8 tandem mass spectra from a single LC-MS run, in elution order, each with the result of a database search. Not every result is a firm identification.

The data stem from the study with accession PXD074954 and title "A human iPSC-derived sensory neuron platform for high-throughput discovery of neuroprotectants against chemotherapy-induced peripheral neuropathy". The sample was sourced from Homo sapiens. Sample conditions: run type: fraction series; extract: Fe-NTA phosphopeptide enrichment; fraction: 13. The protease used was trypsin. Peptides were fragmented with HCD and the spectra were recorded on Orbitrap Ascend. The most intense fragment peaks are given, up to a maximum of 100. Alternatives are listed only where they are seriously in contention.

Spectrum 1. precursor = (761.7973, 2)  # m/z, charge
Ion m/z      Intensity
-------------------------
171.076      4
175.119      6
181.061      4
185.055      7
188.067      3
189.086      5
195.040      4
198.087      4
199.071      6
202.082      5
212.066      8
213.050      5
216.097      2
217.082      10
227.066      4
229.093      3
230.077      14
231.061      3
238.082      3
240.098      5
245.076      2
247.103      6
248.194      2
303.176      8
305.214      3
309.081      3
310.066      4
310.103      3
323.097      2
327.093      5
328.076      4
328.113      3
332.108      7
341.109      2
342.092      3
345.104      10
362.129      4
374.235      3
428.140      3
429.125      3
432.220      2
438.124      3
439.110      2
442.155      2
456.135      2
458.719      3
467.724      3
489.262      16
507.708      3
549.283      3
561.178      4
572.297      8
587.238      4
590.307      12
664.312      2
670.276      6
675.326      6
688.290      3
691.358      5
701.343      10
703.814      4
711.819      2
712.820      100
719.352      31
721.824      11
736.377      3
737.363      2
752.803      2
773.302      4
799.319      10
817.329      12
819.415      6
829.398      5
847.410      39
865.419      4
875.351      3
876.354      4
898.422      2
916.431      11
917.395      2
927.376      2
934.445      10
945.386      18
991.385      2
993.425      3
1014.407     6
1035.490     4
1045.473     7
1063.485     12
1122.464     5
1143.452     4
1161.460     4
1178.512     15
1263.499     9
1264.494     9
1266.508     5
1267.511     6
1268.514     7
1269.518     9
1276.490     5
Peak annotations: 247.103 is y2 +NN, 362.129 is y3 +D, 587.238 is b2 +[TMTpro]-S[Phospho]D, 688.290 is b3 +T, 817.329 is b4 +E, 945.386 is b5 +Q, 1161.460 is b7 +SE, 1276.490 is b8 +D, 229.093 is y2-18, 230.077 is y2-17, 345.104 is y3-17, 561.178 is y5-17, 489.262 is b2-98, 590.307 is b3-98, 670.276 is b3-18, 719.352 is b4-98, 799.319 is b4-18, 847.410 is b5-98, 927.376 is b5-18, 934.445 is b6-98, 1014.407 is b6-18, 1063.485 is b7-98, 1143.452 is b7-18, 1178.512 is b8-98, 917.395 is a5, 189.086 is int DT-28, 198.087 is int QS-18, 199.071 is int DT-18, 216.097 is int QS, 217.082 is int DT, 227.066 is int ED-18, 245.076 is int ED, 332.108 is int SED, 305.214 is whole tag
Call: [TMTpro]-S[Phospho]DTEQSEDNN (99%)

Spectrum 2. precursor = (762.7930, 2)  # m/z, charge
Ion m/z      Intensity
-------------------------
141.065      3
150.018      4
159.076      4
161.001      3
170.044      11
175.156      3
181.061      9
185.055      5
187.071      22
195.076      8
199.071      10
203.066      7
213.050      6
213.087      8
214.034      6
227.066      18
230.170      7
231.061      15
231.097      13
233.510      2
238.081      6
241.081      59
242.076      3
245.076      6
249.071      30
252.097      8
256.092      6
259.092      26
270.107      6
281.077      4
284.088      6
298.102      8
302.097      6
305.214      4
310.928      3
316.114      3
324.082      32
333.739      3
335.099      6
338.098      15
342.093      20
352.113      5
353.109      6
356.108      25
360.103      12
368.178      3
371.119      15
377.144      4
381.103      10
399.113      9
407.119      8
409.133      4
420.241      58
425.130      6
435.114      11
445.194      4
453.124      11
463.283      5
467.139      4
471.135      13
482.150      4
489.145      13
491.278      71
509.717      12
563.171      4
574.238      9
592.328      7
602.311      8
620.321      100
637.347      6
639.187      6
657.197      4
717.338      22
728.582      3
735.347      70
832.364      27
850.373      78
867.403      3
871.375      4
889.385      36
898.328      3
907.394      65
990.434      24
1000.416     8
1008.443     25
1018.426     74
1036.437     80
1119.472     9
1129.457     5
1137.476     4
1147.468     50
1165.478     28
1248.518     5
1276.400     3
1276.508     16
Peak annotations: 249.071 is y2 +DD, 420.241 is b1 +[TMTpro]-D, 491.278 is b2 +A, 620.321 is b3 +E, 735.347 is b4 +D, 850.373 is b5 +D, 907.394 is b6 +G, 1018.426 is b7 +E[Dehydrated], 1147.468 is b8 +E, 1276.508 is b9 +E, 231.061 is y2-18, 360.103 is y3-18, 489.145 is y4-18, 657.197 is y6-18, 602.311 is b3-18, 717.338 is b4-18, 832.364 is b5-18, 889.385 is b6-18, 1000.416 is b7-18, 1129.457 is b8-18, 463.283 is a2, 592.328 is a3, 990.434 is a7, 1119.472 is a8, 1248.518 is a9, 213.087 is int E[Dehydrated]E-28, 227.066 is int ED-18, 231.097 is int EE-28, 241.081 is int E[Dehydrated]E, 245.076 is int ED, 259.092 is int EE, 284.088 is int DGE[Dehydrated], 298.102 is int GE[Dehydrated]E, 316.114 is int AED, 399.113 is int DDGE[Dehydrated], 305.214 is whole tag
Call: [TMTpro]-DAEDDGE[Dehydrated]EEDD (30%) or [TMTpro]-DAEDD[Dehydrated]GEEEDD (25%) or [TMTpro]-DAEDDGEE[Dehydrated]EDD (10%) or anything else (35%)
The fragments leave the site open.

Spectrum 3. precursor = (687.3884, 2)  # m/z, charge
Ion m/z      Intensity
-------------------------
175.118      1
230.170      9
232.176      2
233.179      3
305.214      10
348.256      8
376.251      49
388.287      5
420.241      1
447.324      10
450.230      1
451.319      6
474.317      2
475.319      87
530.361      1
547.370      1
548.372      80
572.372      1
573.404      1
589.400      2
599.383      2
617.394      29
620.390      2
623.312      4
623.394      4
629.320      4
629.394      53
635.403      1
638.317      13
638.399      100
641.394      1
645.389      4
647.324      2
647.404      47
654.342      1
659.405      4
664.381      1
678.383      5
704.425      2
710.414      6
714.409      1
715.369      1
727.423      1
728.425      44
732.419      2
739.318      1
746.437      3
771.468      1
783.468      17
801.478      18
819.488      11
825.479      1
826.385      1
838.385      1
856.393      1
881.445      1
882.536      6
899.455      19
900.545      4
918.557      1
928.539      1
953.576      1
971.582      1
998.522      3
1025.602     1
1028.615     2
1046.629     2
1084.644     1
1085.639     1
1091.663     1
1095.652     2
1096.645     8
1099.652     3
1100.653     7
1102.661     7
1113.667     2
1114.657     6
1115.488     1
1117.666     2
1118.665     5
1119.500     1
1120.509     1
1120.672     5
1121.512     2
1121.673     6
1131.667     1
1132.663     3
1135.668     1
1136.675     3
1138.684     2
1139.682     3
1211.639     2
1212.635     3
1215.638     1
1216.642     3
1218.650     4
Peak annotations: 451.319 is y1 +K[TMTpro], 548.372 is y2 +P, 715.369 is y3 +S[Phospho], 899.455 is y5 +PS, 450.230 is y5^2+, 998.522 is y6 +V, 376.251 is b1 +[TMTpro]-A, 475.319 is b2 +V, 572.372 is b3 +P, 659.405 is b4 +S, 530.361 is y2-18, 617.394 is y3-98, 704.425 is y4-98, 801.478 is y5-98, 881.445 is y5-18, 900.545 is y6-98, 641.394 is b4-18, 728.425 is b5-98, 825.479 is b6-98, 348.256 is a1, 447.324 is a2, 638.399 is p-98^2+, 678.383 is p-18^2+, 305.214 is whole tag
Call: [TMTpro]-AVPSS[Phospho]PK[TMTpro] (99%)

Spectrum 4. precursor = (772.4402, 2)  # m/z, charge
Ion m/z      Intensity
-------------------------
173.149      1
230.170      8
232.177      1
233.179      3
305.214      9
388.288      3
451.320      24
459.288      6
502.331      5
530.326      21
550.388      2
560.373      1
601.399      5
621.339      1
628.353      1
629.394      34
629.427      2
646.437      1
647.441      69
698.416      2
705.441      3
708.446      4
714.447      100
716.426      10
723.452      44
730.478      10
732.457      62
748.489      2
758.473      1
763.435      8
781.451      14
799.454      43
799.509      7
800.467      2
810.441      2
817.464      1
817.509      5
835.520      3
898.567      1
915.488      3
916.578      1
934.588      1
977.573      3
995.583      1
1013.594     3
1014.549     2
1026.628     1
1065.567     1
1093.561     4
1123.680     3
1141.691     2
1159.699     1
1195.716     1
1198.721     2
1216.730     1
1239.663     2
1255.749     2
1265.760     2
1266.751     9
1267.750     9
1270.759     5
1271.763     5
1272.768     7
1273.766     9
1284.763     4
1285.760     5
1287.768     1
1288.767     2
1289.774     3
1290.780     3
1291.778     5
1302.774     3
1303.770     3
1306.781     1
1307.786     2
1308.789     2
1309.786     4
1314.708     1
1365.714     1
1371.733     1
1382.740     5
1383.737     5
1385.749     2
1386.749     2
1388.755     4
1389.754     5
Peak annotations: 451.320 is y1 +K[TMTpro], 550.388 is y2 +V, 647.441 is y3 +P, 915.488 is y5 +ST[Phospho], 1014.549 is y6 +V, 459.288 is b2 +[TMTpro]-PG, 530.326 is b3 +A, 629.394 is b4 +V, 716.426 is b5 +S, 1093.561 is b8 +T[Phospho]PV, 629.427 is y3-18, 730.478 is y4-98, 810.441 is y4-18, 817.509 is y5-98, 916.578 is y6-98, 698.416 is b5-18, 995.583 is b8-98, 502.331 is a3, 601.399 is a4, 1065.567 is a8, 723.452 is p-98^2+, 763.435 is p-18^2+, 305.214 is whole tag
Call: [TMTpro]-PGAVST[Phospho]PVK[TMTpro] (98%)

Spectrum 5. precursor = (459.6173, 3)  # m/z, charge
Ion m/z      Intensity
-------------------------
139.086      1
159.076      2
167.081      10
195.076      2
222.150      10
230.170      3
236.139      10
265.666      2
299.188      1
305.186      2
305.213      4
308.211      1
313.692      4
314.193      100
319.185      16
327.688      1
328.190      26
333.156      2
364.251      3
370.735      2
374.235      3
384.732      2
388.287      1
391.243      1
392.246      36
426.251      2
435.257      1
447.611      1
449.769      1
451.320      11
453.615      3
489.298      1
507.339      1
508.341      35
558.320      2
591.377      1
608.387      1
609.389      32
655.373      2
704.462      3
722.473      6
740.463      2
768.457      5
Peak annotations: 451.320 is y1 +K[TMTpro], 508.341 is y2 +G, 609.389 is y3 +T, 722.473 is y4 +L, 392.246 is b1 +[TMTpro]-S, 489.298 is b2 +P, 558.320 is b3 +S[Dehydrated], 655.373 is b4 +P, 768.457 is b5 +L, 591.377 is y3-18, 704.462 is y4-18, 364.251 is a1, 740.463 is a5, 453.615 is p-18^3+, 305.213 is whole tag
Call: [TMTpro]-SPS[Dehydrated]PLTGK[TMTpro] (85%) or anything else (15%)

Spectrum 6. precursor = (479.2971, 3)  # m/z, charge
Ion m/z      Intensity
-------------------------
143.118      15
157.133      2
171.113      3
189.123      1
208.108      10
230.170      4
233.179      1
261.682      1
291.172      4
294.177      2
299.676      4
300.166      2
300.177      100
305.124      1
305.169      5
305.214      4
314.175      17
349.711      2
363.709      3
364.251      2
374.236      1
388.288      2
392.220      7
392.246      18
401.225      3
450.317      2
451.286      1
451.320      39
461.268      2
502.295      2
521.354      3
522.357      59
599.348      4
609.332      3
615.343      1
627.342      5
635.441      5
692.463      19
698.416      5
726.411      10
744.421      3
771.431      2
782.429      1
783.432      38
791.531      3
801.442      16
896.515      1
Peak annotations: 451.320 is y1 +K[TMTpro], 522.357 is y2 +A, 261.682 is y2^2+, 635.441 is y3 +L, 692.463 is y4 +G, 791.531 is y5 +V, 392.246 is b1 +[TMTpro]-S, 461.268 is b2 +S[Dehydrated], 744.421 is b5 +SPV, 801.442 is b6 +G, 627.342 is b4-18, 726.411 is b5-18, 783.432 is b6-18, 896.515 is b7-18, 364.251 is a1, 143.118 is int GL-28, 171.113 is int GL, 305.214 is whole tag
Call: [TMTpro]-SS[Dehydrated]SPVGLAK[TMTpro] (45%) or [TMTpro]-SSS[Dehydrated]PVGLAK[TMTpro] (40%) or anything else (15%)
The fragments leave the site open.

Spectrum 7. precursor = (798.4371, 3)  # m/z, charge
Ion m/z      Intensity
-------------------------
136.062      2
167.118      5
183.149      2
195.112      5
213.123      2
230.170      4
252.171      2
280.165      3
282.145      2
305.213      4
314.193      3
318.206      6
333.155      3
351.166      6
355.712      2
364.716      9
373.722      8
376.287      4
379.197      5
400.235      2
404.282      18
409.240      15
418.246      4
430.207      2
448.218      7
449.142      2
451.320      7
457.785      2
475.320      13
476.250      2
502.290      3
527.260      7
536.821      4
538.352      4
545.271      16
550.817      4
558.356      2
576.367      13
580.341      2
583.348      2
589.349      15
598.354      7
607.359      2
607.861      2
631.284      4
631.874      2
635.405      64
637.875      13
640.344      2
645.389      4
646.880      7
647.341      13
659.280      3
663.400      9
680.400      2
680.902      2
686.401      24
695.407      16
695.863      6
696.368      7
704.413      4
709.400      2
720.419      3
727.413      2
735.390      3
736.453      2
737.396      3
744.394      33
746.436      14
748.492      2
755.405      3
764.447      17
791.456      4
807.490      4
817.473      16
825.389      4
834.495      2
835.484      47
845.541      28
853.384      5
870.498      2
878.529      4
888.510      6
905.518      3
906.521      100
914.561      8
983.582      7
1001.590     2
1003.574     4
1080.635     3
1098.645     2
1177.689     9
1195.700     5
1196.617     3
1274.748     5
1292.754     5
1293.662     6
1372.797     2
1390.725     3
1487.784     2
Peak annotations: 451.320 is y1 +K[TMTpro], 538.352 is y2 +S, 635.405 is y3 +P, 318.206 is y3^2+, 748.492 is y4 +L, 845.541 is y5 +P, 1196.617 is y8 +PSS[Phospho], 647.341 is y9^2+ +P, 1390.725 is y10 +P, 695.863 is y10^2+, 1487.784 is y11 +P, 744.394 is y11^2+, 404.282 is b1 +[TMTpro]-V, 475.320 is b2 +A, 576.367 is b3 +T, 663.400 is b4 +S, 764.447 is b5 +T, 835.484 is b6 +A, 906.521 is b7 +A, 1003.574 is b8 +P, 914.561 is y6-98, 457.785 is y6-98^2+, 1001.590 is y7-98, 1098.645 is y8-98, 1195.700 is y9-98, 598.354 is y9-98^2+, 1292.754 is y10-98, 646.880 is y10-98^2+, 695.407 is y11-98^2+, 735.390 is y11-18^2+, 558.356 is b3-18, 645.389 is b4-18, 746.436 is b5-18, 817.473 is b6-18, 888.510 is b7-18, 376.287 is a1, 736.453 is a5, 807.490 is a6, 878.529 is a7, 167.118 is int PP-28, 195.112 is int PP, 282.145 is int PPS, 379.197 is int PPPS, 449.142 is int PPSS[Phospho], 476.250 is int PPPPS, 659.280 is int PPSS[Phospho]PL, 305.213 is whole tag, 696.368 is y10^2+ iso1
Call: [TMTpro]-VATSTAAPPPPSS[Phospho]PLPSK[TMTpro] (98%)

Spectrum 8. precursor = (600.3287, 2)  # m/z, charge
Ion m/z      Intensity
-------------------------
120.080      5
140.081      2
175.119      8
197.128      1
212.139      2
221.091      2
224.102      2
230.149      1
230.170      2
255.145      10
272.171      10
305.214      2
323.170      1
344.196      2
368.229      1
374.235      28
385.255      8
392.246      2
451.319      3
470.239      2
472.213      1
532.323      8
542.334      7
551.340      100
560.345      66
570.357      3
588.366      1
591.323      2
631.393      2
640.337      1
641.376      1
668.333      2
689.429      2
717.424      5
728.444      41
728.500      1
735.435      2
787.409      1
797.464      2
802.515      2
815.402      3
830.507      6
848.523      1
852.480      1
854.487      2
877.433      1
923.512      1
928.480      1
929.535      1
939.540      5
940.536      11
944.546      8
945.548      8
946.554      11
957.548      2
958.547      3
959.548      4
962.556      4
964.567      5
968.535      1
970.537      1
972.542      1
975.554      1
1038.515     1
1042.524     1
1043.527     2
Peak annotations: 175.119 is y1 +R, 272.171 is y2 +P, 385.255 is y3 +L, 532.323 is y4 +F, 631.393 is y5 +V, 728.444 is y6 +P, 472.213 is b1 +[TMTpro]-S[Phospho], 668.333 is b3 +PV, 815.402 is b4 +F, 928.480 is b5 +L, 255.145 is y2-17, 368.229 is y3-17, 570.357 is b3-98, 717.424 is b4-98, 830.507 is b5-98, 640.337 is a3, 787.409 is a4, 551.340 is p-98^2+, 591.323 is p-18^2+, 197.128 is int PV, 344.196 is int PVF, 120.080 is imm. F, 305.214 is whole tag
Call: [TMTpro]-S[Phospho]PVFLPR (99%)